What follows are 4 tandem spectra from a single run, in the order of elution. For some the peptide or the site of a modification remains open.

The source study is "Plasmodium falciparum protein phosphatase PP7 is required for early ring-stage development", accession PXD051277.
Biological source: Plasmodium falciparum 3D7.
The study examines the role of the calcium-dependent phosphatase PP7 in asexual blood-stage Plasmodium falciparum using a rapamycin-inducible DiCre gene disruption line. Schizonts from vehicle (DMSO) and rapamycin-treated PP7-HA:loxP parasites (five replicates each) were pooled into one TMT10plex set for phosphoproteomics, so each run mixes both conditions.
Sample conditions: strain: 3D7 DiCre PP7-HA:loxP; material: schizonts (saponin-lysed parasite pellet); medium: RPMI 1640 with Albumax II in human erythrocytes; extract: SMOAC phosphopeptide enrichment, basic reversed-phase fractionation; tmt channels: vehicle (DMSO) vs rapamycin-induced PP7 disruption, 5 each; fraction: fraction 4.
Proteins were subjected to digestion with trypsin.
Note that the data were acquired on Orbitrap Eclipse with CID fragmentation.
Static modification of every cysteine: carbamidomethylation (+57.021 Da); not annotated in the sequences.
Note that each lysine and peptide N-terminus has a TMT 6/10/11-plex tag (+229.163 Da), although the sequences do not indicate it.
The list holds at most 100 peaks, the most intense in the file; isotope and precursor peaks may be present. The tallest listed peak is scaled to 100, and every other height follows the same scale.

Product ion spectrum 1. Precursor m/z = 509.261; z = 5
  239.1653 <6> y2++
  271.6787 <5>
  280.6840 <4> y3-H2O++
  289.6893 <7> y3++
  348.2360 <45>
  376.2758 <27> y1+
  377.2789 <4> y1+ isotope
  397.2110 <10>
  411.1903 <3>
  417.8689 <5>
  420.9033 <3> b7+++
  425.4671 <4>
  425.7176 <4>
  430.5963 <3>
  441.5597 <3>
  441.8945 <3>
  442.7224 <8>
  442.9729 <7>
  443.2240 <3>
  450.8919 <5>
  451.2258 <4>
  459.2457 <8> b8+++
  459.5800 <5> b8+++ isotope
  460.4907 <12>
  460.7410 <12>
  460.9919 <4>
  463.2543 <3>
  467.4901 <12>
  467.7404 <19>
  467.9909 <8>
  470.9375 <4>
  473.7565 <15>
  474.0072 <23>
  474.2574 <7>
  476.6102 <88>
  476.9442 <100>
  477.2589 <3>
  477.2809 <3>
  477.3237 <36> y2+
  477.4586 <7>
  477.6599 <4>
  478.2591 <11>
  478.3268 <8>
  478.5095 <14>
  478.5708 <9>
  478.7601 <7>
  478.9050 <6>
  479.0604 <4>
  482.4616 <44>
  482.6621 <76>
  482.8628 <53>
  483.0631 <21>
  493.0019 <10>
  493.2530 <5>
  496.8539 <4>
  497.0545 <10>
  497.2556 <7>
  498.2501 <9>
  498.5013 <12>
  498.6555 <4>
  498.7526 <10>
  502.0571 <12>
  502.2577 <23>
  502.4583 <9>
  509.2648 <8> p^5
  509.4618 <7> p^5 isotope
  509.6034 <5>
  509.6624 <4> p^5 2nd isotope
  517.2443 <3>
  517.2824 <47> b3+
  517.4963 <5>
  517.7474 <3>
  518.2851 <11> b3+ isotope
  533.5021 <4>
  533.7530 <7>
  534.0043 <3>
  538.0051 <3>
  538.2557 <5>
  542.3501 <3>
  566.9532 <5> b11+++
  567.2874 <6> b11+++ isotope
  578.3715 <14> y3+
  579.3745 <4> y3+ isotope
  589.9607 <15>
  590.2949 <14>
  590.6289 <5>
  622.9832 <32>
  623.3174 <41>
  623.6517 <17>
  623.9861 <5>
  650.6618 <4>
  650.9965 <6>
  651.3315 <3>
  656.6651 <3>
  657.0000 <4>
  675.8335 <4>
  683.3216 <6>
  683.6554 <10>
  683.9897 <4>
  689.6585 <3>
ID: TADDRKDDHADS[Phospho]VTTK
Est. probability: 0.90
Close rivals: none found
Bond coverage: 7 of 15 | Precursor neutral mass: 2541.269 Da | Order not shown by the fragments: T1-D3, D4-D7, H9-D11, S12-V13

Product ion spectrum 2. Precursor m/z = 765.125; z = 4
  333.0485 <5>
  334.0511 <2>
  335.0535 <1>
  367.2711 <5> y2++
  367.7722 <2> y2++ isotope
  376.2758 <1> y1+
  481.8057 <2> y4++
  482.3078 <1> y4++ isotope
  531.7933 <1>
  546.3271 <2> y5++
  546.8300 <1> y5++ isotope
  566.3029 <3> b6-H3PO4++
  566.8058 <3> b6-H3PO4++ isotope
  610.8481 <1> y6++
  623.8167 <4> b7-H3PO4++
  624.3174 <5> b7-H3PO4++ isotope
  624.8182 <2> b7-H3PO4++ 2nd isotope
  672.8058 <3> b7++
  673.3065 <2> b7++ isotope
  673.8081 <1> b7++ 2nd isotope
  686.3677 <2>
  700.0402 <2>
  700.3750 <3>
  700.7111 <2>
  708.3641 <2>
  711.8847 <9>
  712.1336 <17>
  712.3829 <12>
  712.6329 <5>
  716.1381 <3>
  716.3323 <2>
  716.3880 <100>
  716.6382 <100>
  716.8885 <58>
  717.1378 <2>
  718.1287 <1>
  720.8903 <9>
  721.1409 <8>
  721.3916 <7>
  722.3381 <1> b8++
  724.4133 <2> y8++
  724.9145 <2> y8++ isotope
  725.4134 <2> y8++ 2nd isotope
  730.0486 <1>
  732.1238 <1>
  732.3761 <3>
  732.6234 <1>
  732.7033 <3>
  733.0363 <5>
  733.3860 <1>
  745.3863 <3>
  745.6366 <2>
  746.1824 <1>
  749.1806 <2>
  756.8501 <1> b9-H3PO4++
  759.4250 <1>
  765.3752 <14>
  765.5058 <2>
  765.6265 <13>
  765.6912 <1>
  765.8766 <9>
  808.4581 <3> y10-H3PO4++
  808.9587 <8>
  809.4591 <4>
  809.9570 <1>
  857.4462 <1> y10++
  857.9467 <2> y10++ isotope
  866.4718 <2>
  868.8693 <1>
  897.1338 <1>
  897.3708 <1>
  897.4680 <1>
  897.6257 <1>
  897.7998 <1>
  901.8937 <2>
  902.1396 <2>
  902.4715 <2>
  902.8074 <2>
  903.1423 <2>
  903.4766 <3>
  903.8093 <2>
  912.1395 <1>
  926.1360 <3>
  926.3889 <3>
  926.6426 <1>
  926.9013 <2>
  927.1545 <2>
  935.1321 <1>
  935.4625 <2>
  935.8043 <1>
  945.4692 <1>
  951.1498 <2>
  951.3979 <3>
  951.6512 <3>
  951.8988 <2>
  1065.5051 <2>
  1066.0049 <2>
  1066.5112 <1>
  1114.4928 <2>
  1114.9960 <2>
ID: NS[Phospho]NCKSDVS[Phospho]NIEENDKK
Est. probability: 0.55
Close rivals: NSNCKS[Phospho]DVS[Phospho]NIEENDKK [0.30]
Precursor neutral mass: 3056.471 Da

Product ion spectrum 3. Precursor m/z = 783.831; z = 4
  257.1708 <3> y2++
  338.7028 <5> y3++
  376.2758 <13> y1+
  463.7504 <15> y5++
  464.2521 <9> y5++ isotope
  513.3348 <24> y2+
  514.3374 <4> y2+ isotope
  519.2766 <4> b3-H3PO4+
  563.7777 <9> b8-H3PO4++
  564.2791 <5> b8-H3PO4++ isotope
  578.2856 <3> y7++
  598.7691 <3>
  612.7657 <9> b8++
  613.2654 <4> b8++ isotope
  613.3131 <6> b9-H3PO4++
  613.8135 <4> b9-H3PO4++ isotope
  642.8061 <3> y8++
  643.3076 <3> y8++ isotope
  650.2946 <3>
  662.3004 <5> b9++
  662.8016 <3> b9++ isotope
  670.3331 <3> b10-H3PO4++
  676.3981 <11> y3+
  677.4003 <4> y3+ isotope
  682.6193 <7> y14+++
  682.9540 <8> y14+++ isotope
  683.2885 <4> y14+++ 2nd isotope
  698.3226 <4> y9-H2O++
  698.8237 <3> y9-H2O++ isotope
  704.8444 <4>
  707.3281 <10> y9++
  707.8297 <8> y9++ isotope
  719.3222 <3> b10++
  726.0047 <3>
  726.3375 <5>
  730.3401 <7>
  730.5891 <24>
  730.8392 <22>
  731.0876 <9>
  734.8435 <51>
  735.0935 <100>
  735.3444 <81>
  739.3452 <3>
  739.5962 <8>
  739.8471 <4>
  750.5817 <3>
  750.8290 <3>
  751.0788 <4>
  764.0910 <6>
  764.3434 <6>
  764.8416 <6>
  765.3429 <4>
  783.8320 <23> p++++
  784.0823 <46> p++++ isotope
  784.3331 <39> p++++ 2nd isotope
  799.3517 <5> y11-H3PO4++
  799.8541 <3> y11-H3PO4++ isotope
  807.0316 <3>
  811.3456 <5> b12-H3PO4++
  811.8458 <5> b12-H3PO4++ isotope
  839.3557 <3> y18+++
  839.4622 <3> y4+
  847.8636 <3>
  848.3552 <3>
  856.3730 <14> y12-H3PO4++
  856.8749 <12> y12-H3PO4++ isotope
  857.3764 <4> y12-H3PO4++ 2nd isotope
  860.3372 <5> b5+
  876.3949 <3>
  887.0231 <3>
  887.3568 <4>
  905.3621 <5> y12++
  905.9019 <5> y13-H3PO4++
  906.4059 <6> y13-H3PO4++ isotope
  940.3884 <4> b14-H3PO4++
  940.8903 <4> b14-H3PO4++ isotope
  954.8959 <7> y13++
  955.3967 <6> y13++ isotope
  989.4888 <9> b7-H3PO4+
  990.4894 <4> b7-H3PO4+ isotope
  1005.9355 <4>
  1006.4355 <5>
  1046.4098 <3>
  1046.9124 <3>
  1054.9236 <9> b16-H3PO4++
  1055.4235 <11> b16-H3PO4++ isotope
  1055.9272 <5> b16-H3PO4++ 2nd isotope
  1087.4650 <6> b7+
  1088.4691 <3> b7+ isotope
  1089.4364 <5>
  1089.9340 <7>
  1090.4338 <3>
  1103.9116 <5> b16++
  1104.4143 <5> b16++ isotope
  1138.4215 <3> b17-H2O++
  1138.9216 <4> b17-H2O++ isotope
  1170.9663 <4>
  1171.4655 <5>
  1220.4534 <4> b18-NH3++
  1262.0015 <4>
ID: YGS[Phospho]NENLHVNS[Phospho]DEENDSYYHK
Est. probability: 0.99
Close rivals: none found
Bond coverage: 14 of 20 | Precursor neutral mass: 3131.295 Da | Order not shown by the fragments: Y1-S3, N4-E5, N6-L7, S11-D12, N15-D16

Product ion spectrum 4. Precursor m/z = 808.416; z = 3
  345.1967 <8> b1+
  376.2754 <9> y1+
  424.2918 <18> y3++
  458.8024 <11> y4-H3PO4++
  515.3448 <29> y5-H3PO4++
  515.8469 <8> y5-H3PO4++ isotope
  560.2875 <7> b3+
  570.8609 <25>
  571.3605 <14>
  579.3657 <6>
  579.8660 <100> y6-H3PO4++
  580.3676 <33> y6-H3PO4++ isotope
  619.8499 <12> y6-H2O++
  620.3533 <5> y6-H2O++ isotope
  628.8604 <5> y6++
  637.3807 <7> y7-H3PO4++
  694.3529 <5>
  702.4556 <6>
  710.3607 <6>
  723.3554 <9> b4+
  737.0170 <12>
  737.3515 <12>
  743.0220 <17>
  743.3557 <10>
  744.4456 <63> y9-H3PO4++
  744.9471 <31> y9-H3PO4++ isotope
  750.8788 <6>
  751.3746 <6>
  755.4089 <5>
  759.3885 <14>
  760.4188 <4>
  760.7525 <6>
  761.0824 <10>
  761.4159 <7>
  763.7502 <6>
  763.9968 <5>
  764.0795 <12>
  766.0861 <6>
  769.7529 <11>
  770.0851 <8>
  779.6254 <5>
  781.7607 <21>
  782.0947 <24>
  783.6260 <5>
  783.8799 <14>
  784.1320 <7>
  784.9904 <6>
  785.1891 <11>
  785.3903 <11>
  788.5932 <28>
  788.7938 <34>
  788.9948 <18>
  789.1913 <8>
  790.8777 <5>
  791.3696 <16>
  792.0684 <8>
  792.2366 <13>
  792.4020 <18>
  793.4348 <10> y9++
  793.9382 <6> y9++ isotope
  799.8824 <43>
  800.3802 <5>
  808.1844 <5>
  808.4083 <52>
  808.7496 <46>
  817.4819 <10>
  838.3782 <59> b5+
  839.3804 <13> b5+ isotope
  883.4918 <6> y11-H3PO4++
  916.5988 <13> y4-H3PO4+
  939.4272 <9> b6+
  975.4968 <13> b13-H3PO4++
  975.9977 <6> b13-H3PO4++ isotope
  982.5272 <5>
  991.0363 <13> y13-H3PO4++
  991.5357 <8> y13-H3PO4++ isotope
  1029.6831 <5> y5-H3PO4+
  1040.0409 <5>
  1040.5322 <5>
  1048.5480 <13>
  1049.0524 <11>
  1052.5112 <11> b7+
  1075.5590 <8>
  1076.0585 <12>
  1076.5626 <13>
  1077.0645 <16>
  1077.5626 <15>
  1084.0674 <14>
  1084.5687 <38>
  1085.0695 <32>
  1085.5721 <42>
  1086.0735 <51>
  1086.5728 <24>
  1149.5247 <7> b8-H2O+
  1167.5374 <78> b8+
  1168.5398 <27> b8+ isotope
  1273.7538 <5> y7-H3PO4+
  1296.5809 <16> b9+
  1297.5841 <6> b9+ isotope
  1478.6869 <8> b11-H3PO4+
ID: DNTYDTLDELS[Phospho]NKK
Est. probability: 0.99
Close rivals: none found
Bond coverage: 10 of 13 | Precursor neutral mass: 2422.226 Da | Order not shown by the fragments: N2-T3, L10-S11, N12-K13